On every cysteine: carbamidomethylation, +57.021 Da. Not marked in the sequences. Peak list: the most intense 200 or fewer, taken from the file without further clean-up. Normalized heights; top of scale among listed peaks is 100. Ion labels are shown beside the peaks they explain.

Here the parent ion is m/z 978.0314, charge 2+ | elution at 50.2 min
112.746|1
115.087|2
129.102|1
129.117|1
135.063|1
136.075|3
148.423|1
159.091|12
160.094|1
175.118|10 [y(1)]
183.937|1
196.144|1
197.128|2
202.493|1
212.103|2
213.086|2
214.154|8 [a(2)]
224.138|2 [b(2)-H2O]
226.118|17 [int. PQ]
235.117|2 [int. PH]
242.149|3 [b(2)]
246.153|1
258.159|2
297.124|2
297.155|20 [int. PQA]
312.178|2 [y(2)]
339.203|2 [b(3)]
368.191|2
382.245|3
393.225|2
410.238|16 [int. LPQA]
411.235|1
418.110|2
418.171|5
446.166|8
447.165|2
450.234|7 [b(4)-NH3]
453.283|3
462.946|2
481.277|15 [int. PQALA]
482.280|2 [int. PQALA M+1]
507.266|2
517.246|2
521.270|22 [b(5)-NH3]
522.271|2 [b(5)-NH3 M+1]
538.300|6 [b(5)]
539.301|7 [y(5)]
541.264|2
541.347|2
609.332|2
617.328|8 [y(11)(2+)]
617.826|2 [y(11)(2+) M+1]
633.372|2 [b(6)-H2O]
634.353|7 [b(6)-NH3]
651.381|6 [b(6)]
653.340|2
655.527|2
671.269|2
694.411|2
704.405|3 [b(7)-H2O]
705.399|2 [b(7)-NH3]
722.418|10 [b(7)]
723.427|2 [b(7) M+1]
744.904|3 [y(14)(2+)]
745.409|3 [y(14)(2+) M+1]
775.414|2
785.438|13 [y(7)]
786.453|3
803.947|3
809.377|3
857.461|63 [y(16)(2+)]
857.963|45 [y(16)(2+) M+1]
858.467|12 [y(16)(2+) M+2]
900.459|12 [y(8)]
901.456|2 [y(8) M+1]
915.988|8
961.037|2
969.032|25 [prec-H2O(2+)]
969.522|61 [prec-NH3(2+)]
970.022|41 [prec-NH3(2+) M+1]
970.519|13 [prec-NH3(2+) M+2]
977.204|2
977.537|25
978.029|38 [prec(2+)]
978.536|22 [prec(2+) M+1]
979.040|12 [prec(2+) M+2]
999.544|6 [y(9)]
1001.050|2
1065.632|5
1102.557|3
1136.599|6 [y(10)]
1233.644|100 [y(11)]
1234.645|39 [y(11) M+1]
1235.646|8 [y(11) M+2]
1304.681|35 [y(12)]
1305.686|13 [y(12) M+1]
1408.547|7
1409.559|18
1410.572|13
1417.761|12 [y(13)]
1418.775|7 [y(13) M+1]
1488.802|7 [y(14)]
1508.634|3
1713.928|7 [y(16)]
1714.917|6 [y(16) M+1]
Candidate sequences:
1. QLPQALAPHVDFVGGLHR | 99%
Formula: C89H139N27O23; Monoisotopic mass: 1954.0537 Da; Precursor mass error: -2.8 ppm; From protein: Tripeptidyl-peptidase 1 (TPP1, O14773); Position in protein: 158-175; Organism: Homo sapiens

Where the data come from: Sample origin: Homo sapiens. Note that fragmentation was by HCD.